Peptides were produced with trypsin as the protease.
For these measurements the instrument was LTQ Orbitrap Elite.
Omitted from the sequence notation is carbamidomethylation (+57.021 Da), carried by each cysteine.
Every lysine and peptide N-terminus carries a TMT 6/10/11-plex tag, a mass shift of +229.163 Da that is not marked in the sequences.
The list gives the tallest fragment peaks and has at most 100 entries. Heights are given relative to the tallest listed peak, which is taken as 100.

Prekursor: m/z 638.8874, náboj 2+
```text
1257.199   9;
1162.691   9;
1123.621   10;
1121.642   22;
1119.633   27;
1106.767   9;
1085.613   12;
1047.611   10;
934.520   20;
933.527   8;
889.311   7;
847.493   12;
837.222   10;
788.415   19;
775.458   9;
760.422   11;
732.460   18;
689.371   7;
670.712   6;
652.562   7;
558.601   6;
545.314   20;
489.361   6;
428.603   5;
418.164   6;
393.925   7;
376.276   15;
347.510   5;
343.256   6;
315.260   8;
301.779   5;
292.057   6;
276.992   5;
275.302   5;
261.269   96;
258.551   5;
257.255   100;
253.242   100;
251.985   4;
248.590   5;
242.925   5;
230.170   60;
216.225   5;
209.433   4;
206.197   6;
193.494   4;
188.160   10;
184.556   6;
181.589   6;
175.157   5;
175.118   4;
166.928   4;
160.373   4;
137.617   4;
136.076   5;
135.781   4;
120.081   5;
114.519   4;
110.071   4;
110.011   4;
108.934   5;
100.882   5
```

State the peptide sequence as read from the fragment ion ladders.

The precursor at m/z 638.8874, charge 2+, has a neutral mass of 1275.760 Da.

The y series goes from the C-terminus, and its starting value is water plus a proton (19.018):
y1 376.276: +357.258 = K(+229.16)
y2 489.361: +113.085 = L/I
y4 732.460: +243.099 = a mass that would fit D + Q, or E + N, or G + W
y5 847.493: +115.033 = D
y6 934.520: +87.027 = S
Mass difference, last y ion to MH+: 342.25 = L/I with the terminal +229.16

For the b series, read from the N-terminus and start from a proton (1.007):
b1 343.256: +342.249 = L/I with the terminal +229.16
b3 545.314: +202.058 = a mass that would fit A + M, or D + S
b5 788.415: +243.101 = a mass that would fit D + Q, or E + N, or G + W
Interval from the last b ion to the full peptide (MH+ less H2O): 470.34 = a mass that would fit K(+229.16) + L/I

What the steps support is LSD(243.101 Da)LK; they leave the rest open. Read L as L or I.

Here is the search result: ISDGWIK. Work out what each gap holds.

GW weighs 243.101, for the gap of 243.101.
Calculated mass 1275.759 Da; observed 1275.760 Da.

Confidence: high
Peaks accounted for: 230.170 (intact tag) | 934.520 (y6) | 545.314 (b3) | 788.415 (b5) | 732.460 (y4) | 376.276 (y1) | 847.493 (y5) | 760.422 (a5) | 315.260 (a1) | 489.361 (y2) | 343.256 (b1)